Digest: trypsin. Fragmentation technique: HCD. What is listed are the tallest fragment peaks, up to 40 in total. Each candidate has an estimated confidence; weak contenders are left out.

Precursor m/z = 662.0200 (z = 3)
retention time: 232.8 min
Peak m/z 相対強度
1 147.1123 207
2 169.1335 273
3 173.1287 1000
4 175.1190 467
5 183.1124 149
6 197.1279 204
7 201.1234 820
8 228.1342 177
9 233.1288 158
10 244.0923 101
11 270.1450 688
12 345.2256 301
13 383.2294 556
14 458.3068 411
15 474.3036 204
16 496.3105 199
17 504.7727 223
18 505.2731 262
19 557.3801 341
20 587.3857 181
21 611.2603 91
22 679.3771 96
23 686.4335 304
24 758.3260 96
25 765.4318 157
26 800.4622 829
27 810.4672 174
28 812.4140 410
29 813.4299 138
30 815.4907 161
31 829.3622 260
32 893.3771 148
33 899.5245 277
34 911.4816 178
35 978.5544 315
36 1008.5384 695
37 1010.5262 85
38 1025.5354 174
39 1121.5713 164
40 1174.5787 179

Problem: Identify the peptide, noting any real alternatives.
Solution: [Acetyl]-LNIISNLDC[Carbamidomethyl]VNEVIGIR
ID confidence: secure

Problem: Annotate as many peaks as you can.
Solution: 175.1190 = y1 | 345.2256 = y3 | 458.3068 = y4 | 557.3801 = y5 | 800.4622 = y7 | 899.5245 = y8 | 1174.5787 = y10 | 270.1450 = b2 | 383.2294 = b3 | 496.3105 = b4 | 810.4672 = b7 | 679.3771 = b6-H2O

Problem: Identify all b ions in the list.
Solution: b2, b3, b4 and b7.

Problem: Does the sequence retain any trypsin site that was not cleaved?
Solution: Zero.